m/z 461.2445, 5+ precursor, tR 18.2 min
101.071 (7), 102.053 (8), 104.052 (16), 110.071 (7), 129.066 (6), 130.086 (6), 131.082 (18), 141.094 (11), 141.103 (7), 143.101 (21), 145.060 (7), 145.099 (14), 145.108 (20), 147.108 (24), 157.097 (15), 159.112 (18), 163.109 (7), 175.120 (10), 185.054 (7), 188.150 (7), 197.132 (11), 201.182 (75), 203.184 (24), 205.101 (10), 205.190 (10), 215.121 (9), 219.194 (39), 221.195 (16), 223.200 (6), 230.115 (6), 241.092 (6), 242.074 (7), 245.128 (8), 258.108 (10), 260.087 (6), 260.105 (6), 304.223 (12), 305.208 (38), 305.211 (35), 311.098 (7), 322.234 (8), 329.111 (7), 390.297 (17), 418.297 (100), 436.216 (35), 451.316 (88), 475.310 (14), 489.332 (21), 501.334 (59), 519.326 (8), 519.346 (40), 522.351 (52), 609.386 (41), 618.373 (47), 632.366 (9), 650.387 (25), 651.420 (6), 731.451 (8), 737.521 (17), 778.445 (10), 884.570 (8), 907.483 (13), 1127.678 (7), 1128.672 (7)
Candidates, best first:
1. [iTRAQ8plex]-LTMQEIDNSNGSVSAK[iTRAQ8plex] [very likely, 90%]
Mods: an iTRAQ 8-plex tag on the N-terminus and an iTRAQ 8-plex tag on K16 | Mass error: -10.2 ppm | Bonds covered: 8 of 15 | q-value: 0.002 | Neutral mass: 2301.186 Da
Explained peaks:
101.071 7 Q immonium
102.053 8 ?
104.052 16 M immonium
110.071 7 ?
129.066 6 ?
130.086 6 ?
131.082 18 ?
141.094 11 ?
141.103 7 ?
143.101 21 ?
145.060 7 ?
145.099 14 ?
145.108 20 ?
147.108 24 ?
157.097 15 ?
159.112 18 ?
163.109 7 ?
175.120 10 ?
185.054 7 ?
188.150 7 ?
197.132 11 ?
201.182 75 ?
203.184 24 ?
205.101 10 ?
205.190 10 ?
215.121 9 ?
219.194 39 ?
221.195 16 ?
223.200 6 ?
230.115 6 ?
241.092 6 ?
242.074 7 ?
245.128 8 ?
258.108 10 ?
260.087 6 ?
260.105 6 ?
304.223 12 ?
305.208 38 ?
305.211 35 whole tag
311.098 7 ?
322.234 8 ?
329.111 7 ?
390.297 17 a1
418.297 100 b1
436.216 35 ?
451.316 88 y1
475.310 14 ?
489.332 21 ?
501.334 59 b2-H2O
519.326 8 ?
519.346 40 b2
522.351 52 y2
609.386 41 y3
618.373 47 ?
632.366 9 b3-H2O
650.387 25 b3
651.420 6 ?
731.451 8 ?
737.521 17 ?
778.445 10 b4
884.570 8 ?
907.483 13 b5
1127.678 7 ?
1128.672 7 ?

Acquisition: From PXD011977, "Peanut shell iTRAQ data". Sample organism: Arachis hypogaea. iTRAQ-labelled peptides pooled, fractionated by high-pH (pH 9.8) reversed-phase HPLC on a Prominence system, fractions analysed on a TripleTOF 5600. Cleaved with trypsin. What were the spectra measured on? TripleTOF 5600.